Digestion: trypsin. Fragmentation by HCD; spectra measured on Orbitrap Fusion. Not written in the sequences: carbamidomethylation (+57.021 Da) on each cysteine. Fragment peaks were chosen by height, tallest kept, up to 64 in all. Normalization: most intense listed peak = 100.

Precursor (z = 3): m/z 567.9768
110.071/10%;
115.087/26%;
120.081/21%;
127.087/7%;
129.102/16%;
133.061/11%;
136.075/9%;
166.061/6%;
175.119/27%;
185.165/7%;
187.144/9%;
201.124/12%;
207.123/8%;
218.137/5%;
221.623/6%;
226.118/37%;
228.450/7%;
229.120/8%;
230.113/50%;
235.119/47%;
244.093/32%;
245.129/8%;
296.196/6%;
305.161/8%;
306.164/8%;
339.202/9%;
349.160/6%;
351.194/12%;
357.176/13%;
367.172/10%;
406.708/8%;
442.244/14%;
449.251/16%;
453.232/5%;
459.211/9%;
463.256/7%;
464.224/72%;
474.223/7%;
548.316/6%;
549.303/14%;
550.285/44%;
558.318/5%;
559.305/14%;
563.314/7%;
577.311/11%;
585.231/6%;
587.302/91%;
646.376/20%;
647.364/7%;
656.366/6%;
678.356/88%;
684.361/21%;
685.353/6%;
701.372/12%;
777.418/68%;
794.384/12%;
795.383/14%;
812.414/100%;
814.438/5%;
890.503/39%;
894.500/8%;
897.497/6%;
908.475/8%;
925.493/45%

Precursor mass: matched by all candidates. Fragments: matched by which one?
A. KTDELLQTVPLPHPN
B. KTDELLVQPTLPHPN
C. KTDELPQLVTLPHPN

Answer: C
Matched b and y ions: 9 for A, 10 for B and 17 for C.

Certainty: 99%
Assignments: imm H 110.07; y1 133.06; int(VT) 201.12; int(PH-CO) 207.12; int(PQ) 226.12; y2 230.11; int(PH) 235.12; int(LPQ) 339.20; y3-H2O 349.16; y3 367.17; b7 2+ 406.71; int(TLPH) 449.25; int(TDEL) 459.21; b8 2+ 463.26; y4 464.22; b4 474.22; y10-H2O 2+ 549.30; y10 2+ 558.32; a5 559.31; b10 2+ 563.31; y5 577.31; b5 587.30; y6 678.36; b6 684.36; y7 777.42; b7-NH3 795.38; b7 812.41; y8 890.50; a8 897.50; b8-NH3 908.48; b8 925.49